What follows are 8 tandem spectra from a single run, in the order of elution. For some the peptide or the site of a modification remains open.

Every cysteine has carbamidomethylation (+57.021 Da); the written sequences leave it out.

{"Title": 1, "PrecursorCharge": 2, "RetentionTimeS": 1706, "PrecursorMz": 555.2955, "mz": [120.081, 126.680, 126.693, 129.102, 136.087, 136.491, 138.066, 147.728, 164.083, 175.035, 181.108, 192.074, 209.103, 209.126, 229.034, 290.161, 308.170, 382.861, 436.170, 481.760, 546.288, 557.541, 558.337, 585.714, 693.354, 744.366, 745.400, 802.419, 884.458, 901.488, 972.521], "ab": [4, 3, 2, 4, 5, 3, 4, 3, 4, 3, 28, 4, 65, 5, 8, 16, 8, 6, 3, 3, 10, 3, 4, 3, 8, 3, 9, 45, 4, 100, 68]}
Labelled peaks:
745.40 → y6
802.42 → y7
901.49 → y8
972.52 → y9
209.10 → b2
308.17 → b3
884.46 → y8-NH3
290.16 → b3-H2O
181.11 → a2
546.29 → precursor-H2O²⁺
120.08 → F immonium
Ranked matches: {"HAVGPRPQTF": "85%"}
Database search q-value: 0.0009
Source protein: Protein kinase C epsilon type (PRKCE, Q02156)
Position in protein: 27-36

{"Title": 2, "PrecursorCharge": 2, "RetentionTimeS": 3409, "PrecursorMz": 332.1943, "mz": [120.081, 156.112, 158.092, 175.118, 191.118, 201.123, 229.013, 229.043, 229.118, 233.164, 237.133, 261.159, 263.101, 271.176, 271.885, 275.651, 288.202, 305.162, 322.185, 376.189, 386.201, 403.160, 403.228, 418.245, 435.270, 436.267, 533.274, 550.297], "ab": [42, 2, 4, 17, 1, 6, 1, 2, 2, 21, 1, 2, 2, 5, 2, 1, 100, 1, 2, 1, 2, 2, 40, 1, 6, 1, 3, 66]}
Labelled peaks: none
Ranked matches: no peptide assigned

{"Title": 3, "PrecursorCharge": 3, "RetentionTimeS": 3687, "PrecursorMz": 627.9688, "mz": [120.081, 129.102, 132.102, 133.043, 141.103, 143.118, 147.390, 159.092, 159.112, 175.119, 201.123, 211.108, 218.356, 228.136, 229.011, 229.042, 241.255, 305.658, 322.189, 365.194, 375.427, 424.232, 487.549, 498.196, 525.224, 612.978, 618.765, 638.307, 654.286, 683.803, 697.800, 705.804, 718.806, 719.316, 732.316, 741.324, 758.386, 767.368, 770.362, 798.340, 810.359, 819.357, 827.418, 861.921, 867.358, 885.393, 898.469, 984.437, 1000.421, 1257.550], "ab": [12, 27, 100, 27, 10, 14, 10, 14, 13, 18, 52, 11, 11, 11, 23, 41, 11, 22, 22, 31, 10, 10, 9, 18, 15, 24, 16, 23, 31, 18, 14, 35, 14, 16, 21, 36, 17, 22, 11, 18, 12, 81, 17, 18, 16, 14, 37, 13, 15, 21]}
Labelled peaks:
132.10 → y1
827.42 → y8
898.47 → y9
228.14 → b2
365.19 → b3
525.22 → b4
638.31 → b5
798.34 → b6
984.44 → b8
1257.55 → b11
697.80 → b12²⁺
741.32 → b13²⁺
819.36 → b15²⁺
211.11 → b2-NH3
867.36 → b7-H2O
732.32 → b13-H2O²⁺
810.36 → b15-H2O²⁺
133.04 → C(cam) immonium
Ranked matches: {"VQHCICSVASDHSVGLL": "99%"}
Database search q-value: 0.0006
Source protein: WD repeat-containing protein 7 (WDR7, Q9Y4E6)
Position in protein: 529-545

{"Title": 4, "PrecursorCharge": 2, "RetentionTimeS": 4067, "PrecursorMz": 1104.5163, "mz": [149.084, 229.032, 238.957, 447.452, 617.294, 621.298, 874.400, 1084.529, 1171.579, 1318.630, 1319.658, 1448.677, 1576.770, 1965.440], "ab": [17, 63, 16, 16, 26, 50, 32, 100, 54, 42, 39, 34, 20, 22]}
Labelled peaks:
617.29 → y5
874.40 → y7
1084.53 → y9
1171.58 → y10
1318.63 → y11
Ranked matches: {"VSVGDSSQEFSPIQEAQQDR with an M+1 precursor": "90%"}
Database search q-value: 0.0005
Source protein: AP-4 complex accessory subunit RUSC2 (RUSC2, Q8N2Y8)
Position in protein: 564-583

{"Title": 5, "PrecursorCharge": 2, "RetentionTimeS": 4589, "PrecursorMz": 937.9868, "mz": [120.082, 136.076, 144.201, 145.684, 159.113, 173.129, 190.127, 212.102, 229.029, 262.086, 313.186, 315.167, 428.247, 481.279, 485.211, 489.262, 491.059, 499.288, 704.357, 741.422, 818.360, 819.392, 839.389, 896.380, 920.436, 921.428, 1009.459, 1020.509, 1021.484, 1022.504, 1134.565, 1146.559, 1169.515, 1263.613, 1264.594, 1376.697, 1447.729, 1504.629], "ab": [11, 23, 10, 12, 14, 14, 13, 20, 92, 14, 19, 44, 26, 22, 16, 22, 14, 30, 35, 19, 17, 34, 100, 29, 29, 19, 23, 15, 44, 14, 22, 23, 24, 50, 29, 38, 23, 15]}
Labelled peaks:
489.26 → y5
704.36 → y7
819.39 → y8
920.44 → y9
1021.48 → y10
1134.57 → y11
1263.61 → y12
1376.70 → y13
1447.73 → y14
315.17 → b3
428.25 → b4
499.29 → b5
741.42 → b7
481.28 → b5-H2O
159.11 → a2
313.19 → QLA internal
Ranked matches: {"SVQLAIEITTN[Deamidated]SQEAAAK": "98%"}
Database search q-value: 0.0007
Source protein: Major vault protein (MVP, Q14764)
Position in protein: 657-674

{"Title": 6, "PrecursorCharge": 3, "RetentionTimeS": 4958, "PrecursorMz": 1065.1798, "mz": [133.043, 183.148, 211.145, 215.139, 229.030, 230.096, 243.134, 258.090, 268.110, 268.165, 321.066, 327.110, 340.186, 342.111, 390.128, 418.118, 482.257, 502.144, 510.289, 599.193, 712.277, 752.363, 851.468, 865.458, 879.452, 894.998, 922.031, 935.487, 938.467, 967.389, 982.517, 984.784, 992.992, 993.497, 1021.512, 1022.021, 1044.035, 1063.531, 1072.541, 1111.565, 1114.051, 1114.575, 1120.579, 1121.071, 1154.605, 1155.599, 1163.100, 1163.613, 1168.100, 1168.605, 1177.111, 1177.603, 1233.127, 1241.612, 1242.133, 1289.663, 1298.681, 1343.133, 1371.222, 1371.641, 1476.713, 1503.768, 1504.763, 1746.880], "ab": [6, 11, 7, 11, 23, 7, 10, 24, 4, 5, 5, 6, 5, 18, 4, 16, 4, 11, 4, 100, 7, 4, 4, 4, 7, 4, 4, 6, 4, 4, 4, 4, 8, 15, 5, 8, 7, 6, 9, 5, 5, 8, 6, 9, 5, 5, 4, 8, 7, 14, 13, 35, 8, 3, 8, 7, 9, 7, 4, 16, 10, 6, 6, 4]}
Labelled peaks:
342.11 → y2
502.14 → y3
599.19 → y4
712.28 → y5
967.39 → y8
243.13 → b2
340.19 → b3
510.29 → b5
1114.05 → b23²⁺
1241.61 → b26²⁺
1233.13 → b26-NH3²⁺
1289.66 → b27-NH3²⁺
215.14 → a2
268.17 → PLG internal
418.12 → PCC internal
482.26 → PGVLD internal
133.04 → C(cam) immonium
Ranked matches: {"LEPLGPGSSGRPGKEPGEPGVLDGPTLPCCY": "90%"}
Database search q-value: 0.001
Source protein: Protein bassoon (BSN, Q9UPA5)
Position in protein: 3254-3284

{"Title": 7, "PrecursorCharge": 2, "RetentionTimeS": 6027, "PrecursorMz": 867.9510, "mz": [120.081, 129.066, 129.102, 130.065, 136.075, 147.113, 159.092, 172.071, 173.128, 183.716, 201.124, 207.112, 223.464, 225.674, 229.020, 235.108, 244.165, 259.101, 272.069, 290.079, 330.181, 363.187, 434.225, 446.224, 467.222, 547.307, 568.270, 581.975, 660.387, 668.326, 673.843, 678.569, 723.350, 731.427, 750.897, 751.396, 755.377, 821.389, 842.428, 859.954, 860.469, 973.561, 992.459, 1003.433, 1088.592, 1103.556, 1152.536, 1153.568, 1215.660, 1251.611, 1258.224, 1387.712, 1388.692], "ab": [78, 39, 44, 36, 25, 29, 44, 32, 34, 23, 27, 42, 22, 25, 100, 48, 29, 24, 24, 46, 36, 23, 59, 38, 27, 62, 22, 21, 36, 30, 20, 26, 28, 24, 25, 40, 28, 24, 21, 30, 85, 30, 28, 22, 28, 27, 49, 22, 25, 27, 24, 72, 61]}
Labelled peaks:
147.11 → y1
363.19 → y3
434.23 → y4
547.31 → y5
660.39 → y6
731.43 → y7
860.47 → y8
973.56 → y9
1215.66 → y12
1387.71 → y14
750.90 → y15²⁺
235.11 → b2
129.10 → y1-H2O
330.18 → b3-H2O
207.11 → a2
120.08 → F immonium
751.40 → y15²⁺+i
Ranked matches: {"FSLN[Deamidated]GGANIEAIIASEK": "90%", "FSLNGGAN[Deamidated]IEAIIASEK": "5%"}
Source protein: A-kinase anchor protein 9 (AKAP9, Q99996)
Position in protein: 3636-3652

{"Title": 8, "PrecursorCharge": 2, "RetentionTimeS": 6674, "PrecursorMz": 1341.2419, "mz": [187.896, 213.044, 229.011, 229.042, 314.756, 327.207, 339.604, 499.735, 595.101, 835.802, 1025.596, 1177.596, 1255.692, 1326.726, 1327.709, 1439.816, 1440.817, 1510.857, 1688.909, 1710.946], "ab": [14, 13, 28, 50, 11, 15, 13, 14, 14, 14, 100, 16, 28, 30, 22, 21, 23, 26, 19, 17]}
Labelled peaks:
1025.60 → y9
1255.69 → y11
1326.73 → y12
1439.82 → y13
1510.86 → y14
1710.95 → y16
327.21 → b3
1440.82 → y13+i
Ranked matches: {"VNLIMDTLASLALATEPPTESLLLR": "90%"}
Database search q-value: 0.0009
Source protein: Plasma membrane calcium-transporting ATPase 1 (ATP2B1, P20020)
Position in protein: 890-914

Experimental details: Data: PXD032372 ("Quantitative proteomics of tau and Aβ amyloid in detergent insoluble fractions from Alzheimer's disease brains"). The sample material stems from Homo sapiens. 1% sarkosyl extraction of frontal cortex, 100,000g pellet, trypsin or Lys-N digestion, stable isotope labelled standards, label-free LC-MS/MS on Orbitrap. Digested with trypsin. The instrument in this experiment was Orbitrap Eclipse; ions were fragmented by HCD.